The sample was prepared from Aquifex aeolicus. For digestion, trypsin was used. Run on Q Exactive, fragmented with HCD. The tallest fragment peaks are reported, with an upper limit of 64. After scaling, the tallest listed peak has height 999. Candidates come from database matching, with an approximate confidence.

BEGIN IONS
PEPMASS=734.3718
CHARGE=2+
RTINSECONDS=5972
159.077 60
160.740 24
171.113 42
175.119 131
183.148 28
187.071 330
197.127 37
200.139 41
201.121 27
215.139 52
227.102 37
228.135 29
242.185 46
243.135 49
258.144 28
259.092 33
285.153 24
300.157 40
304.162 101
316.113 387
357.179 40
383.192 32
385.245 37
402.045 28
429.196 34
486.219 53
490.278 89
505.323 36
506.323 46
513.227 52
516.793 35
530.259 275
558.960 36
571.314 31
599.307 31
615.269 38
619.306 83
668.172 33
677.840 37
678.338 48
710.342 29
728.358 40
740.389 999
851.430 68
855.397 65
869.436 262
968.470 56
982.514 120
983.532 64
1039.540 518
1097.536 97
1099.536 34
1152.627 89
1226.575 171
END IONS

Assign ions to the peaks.
y1 +R at 175.119 | y2 +E at 304.162 | y4 +PE at 530.259 | y6 +PI at 740.389 | y7 +E at 869.436 | y8 +L at 982.514 | y9 +G at 1039.540 | y10 +I at 1152.627 | b2 +GE at 187.071 | b3 +E at 316.113 | b4 +I at 429.196 | b5 +G at 486.219 | b6 +L at 599.307 | y4-NH3 at 513.227 | y7-H2O at 851.430 | b7-H2O at 710.342 | a2 at 159.077 | IG internal at 171.113 | EI-CO internal at 215.139 | EP internal at 227.102 | EI internal at 243.135 | EE internal at 259.092 | EIG internal at 300.157

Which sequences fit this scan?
{"GEEIGLEPIPEER": "near certain, 99%"}